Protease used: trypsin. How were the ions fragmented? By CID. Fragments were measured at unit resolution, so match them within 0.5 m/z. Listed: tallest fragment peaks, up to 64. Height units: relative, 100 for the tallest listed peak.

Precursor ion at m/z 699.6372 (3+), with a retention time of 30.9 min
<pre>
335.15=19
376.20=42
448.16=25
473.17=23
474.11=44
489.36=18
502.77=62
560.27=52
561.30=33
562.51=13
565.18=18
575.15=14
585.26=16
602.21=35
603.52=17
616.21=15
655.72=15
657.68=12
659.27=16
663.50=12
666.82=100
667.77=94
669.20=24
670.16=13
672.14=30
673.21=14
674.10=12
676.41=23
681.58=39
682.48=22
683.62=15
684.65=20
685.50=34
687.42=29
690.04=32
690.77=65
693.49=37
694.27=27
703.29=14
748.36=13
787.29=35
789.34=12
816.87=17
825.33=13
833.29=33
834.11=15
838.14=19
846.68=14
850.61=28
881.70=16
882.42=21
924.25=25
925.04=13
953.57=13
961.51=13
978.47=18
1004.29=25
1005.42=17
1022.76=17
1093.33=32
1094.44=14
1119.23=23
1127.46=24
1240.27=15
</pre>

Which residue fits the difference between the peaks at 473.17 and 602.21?
That is a gap of 129.04, so it matches glutamate (E) (residue mass 129.04).

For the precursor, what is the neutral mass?
That works out to 2095.890 Da: (m/z − 1.00728) × 3.

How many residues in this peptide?
Residues: 15.

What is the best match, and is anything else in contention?
[+229.1629]-QDETFQDGC[+57.0215]DSHLC[+57.0215]R
How sure: high

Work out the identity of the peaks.
502.77 = y8 2+; 560.27 = y9 2+; 474.11 = y7 2+; 693.49 = p-H2O 3+; 602.21 = b3; 787.29 = y6; 833.29 = b5-NH3; 1093.33 = b7; 672.14 = y5; 448.16 = y3; 1004.29 = y8; 473.17 = b2; 1119.23 = y9; 335.15 = y2; 978.47 = b6; 1005.42 = y8 isotope; 585.26 = y4; 834.11 = b5-NH3 isotope; 655.72 = b9 2+; 703.29 = b4; 673.21 = y5 isotope; 1094.44 = b7 isotope; 825.33 = b12 2+; 748.36 = y12 2+

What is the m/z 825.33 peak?
m/z 825.33 is assigned as b12 2+, that is, the first 12 residues (QDETFQDGCDSH), charge 2+.

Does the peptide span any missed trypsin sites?
No site was missed.

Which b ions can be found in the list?
b2, b3, b4, b6, b7, b9 and b12.

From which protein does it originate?
von Willebrand factor (Vwf, Q8CIZ8, Mus musculus), residues 2663 to 2677.